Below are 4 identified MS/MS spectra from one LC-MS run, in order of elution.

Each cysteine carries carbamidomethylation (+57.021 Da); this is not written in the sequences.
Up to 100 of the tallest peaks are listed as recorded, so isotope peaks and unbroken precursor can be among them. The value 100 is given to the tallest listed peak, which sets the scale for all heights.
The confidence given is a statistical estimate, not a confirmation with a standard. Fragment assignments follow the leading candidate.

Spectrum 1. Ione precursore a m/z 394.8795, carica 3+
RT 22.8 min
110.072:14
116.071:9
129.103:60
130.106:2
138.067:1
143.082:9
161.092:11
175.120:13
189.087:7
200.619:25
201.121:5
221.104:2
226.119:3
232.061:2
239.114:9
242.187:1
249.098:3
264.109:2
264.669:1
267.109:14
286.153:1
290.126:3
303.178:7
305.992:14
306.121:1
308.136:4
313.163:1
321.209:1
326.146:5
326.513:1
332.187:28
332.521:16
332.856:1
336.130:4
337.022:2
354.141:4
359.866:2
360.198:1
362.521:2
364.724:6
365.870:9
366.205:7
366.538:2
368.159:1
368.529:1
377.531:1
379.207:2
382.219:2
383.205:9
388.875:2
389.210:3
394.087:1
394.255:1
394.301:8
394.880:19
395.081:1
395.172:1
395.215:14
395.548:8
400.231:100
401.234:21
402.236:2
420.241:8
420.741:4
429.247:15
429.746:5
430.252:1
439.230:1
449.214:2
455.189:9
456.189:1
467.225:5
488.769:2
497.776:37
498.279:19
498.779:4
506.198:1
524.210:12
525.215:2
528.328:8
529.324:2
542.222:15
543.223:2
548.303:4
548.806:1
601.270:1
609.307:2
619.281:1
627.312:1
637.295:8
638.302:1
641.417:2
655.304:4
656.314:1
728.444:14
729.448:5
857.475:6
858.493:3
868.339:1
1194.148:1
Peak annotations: 110.07: H immonium | 161.09: a2+ | 175.12: y1+ | 189.09: b2+ | 200.62: y3++ | 201.12: y3++ isotope | 221.10: int(TH-H2O) | 226.12: int(PQ) | 239.11: int(TH) | 242.19: int(LK) | 249.10: int(HE-H2O) | 264.67: y4++ | 267.11: int(HE) | 286.15: y2-NH3+ | 303.18: y2+ | 308.14: b3-H2O+ | 321.21: y5++ | 326.15: b3+ | 332.19: y8+++ | 332.52: y8+++ isotope | 332.86: y8+++ 2nd isotope | 336.13: int(HES-H2O) | 354.14: int(HES) | 364.72: y6++ | 365.87: y9+++ | 366.21: y9+++ isotope | 366.54: y9+++ 2nd isotope | 368.16: int(THE) | 382.22: y3-H2O+ | 383.21: y3-NH3+ | 388.88: parent-H2O+++ | 394.88: parent+++ | 395.22: parent+++ isotope | 395.55: parent+++ 2nd isotope | 400.23: y3+ | 401.23: y3+ isotope | 402.24: y3+ 2nd isotope | 420.24: y7-H2O++ | 420.74: y7-H2O++ isotope | 429.25: y7++ | 429.75: y7++ isotope | 430.25: y7++ 2nd isotope | 455.19: b4+ | 456.19: b4+ isotope | 467.23: int(HESL) | 488.77: y8-H2O++ | 497.78: y8++ | 498.28: y8++ isotope | 498.78: y8++ 2nd isotope | 524.21: b5-H2O+ | 525.22: b5-H2O+ isotope | 528.33: y4+ | 542.22: b5+ | 543.22: b5+ isotope | 548.30: y9++ | 548.81: y9++ isotope | 627.31: a6+ | 637.30: b6-H2O+ | 638.30: b6-H2O+ isotope | 641.42: y5+ | 655.30: b6+ | 728.44: y6+ | 729.45: y6+ isotope
Possible identities:
1) STHESLKPQR (99%)
Calculated monoisotopic mass: 1181.6153 Da
Mass error: +1.2 ppm

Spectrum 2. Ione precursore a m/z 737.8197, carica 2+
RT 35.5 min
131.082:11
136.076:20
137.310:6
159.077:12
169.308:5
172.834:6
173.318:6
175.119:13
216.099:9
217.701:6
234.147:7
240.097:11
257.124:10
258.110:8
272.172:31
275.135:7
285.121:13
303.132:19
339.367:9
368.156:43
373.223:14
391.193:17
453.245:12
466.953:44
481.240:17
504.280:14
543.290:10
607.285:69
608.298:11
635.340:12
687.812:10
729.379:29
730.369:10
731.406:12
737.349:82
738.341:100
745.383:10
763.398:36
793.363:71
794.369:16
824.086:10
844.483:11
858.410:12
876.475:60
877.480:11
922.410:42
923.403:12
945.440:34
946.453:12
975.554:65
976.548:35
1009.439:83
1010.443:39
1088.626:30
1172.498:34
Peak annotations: 131.08: a2+ | 136.08: Y immonium | 159.08: b2+ | 175.12: y1+ | 216.10: b3+ | 272.17: y2+ | 275.14: a4+ | 285.12: b4-H2O+ | 303.13: b4+ | 373.22: y3+ | 543.29: y5-CH4SO+ | 607.29: y5+ | 793.36: y6+ | 794.37: y6+ isotope | 858.41: y7-CH4SO+ | 922.41: y7+ | 945.44: y8-CH4SO+ | 1009.44: y8+ | 1010.44: y8+ isotope | 1172.50: y9+
Possible identities:
1) SAGSYSEWSM[+15.9949]TPR (99%)
Calculated monoisotopic mass: 1473.6194 Da
Mass error: +3.7 ppm

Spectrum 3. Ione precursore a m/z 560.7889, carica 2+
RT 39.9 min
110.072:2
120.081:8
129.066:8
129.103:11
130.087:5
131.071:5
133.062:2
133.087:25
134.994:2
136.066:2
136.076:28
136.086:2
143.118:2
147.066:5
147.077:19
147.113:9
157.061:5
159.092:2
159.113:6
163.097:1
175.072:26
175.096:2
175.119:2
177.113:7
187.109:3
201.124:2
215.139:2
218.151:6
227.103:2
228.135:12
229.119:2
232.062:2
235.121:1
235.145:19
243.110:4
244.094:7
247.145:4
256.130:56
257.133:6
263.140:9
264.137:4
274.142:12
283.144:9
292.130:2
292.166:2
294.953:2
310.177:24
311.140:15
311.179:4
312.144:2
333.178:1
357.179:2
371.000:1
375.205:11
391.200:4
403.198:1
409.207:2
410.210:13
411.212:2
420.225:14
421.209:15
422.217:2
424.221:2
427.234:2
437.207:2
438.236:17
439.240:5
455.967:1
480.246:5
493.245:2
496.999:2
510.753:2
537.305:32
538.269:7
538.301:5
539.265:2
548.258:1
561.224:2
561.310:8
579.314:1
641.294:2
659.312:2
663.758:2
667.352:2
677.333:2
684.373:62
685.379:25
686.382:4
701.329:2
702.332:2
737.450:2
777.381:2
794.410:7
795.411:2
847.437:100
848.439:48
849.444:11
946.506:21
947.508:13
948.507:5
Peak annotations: 120.08: F immonium | 129.10: y1-H2O+ | 130.09: y1-NH3+ | 136.08: Y immonium | 147.08: a2+ | 147.11: y1+ | 157.06: b2-H2O+ | 159.11: int(SV-CO) | 175.07: b2+ | 187.11: int(SV) | 228.14: int(VQ) | 235.15: int(VY-CO) | 247.15: int(FV) | 256.13: b3-H2O+ | 257.13: b3-H2O+ isotope | 263.14: int(VY) | 264.14: int(QY-CO) | 274.14: b3+ | 283.14: int(YF-CO) | 292.13: int(QY) | 292.17: y2-H2O+ | 310.18: y2+ | 311.14: int(YF) | 311.18: y2+ isotope | 312.14: int(YF) isotope | 375.21: int(FVQ) | 391.20: int(VQY) | 409.21: a4+ | 410.21: int(VYF) | 411.21: int(VYF) isotope | 420.23: y3-H2O+ | 421.21: y3-NH3+ | 424.22: y6++ | 437.21: b4+ | 438.24: y3+ | 439.24: y3+ isotope | 537.31: y4+ | 538.27: int(YFVQ) | 667.35: y5-NH3+ | 684.37: y5+ | 685.38: y5+ isotope | 686.38: y5+ 2nd isotope | 847.44: y6+ | 848.44: y6+ isotope | 849.44: y6+ 2nd isotope | 946.51: y7+ | 947.51: y7+ isotope | 948.51: y7+ 2nd isotope
Possible identities:
1) SSVYFVQYK (99%)
Calculated monoisotopic mass: 1119.5601 Da
Mass error: +2.8 ppm

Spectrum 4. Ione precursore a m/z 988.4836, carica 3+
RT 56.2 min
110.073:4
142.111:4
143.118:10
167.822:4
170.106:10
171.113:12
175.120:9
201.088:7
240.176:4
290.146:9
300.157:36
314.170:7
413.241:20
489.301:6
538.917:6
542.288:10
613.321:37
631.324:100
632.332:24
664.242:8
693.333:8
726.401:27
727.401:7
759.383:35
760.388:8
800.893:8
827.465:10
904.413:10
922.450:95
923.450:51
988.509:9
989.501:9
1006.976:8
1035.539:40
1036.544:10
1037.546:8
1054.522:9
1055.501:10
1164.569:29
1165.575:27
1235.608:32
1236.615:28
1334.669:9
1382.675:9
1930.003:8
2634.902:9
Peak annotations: 110.07: H immonium | 143.12: int(VA-CO) | 171.11: int(VA) | 175.12: y1+ | 201.09: int(EA) | 290.15: y2+ | 300.16: int(VAE) | 314.17: int(IEA) | 413.24: int(VAEI) | 613.32: y5-H2O+ | 631.32: y5+ | 632.33: y5+ isotope | 759.38: y6+ | 760.39: y6+ isotope | 922.45: y7+ | 923.45: y7+ isotope | 1035.54: y8+ | 1036.54: y8+ isotope | 1037.55: y8+ 2nd isotope | 1164.57: y9+ | 1165.58: y9+ isotope | 1235.61: y10+ | 1236.62: y10+ isotope | 1334.67: y11+
Possible identities:
1) [+43.0058]-VEIEALTPHSSYCVVAEIYQPMLDR (90%)
Calculated monoisotopic mass: 2962.4205 Da
Mass error: +2.9 ppm

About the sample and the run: Species of origin: Homo sapiens. Frag. method: HCD.